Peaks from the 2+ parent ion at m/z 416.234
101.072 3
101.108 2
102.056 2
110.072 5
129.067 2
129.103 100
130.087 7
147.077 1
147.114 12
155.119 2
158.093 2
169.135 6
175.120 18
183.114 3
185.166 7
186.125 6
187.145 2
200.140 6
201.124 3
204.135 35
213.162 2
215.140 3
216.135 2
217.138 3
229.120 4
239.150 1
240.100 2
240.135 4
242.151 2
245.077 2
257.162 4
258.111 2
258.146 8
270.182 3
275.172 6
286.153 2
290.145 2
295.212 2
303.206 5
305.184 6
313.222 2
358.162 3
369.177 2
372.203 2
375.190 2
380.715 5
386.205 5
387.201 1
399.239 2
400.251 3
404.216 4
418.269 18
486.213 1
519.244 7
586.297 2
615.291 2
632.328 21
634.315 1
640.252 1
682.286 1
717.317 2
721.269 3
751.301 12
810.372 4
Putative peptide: AKLDEQK (99%)
Mods: none; Theoretical neutral mass: 830.4498 Da; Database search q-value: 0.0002; Protein match: protein disulfide-isomerase (PDI1, A0A1D8PR99); Residues: 521-527; Protein's organism: Candida albicans; Stretches of unproven order: none
Peak identities: imm. Q = 101.072; imm. K = 101.108; imm. E = 102.056; y1-H2O = 129.103; y1-NH3 = 130.087; y1 = 147.114; b2-NH3 = 183.114; b2 = 200.140; y2-H2O = 257.162; y2-NH3 = 258.146; y2 = 275.172; b3-H2O = 295.212; b3 = 313.222; int LDE = 358.162; y6-NH3(2+) = 372.203; y6(2+) = 380.715; y3-H2O = 386.205; y3 = 404.216; y4 = 519.244; y5 = 632.328

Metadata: Sampled organism(s): Candida albicans. Conditions of this sample: material: isolated mitochondria; extract: FASP trypsin digest. Digestion enzyme: trypsin. Mass spectrometer: LTQ Orbitrap Elite. Fragmentation method: HCD.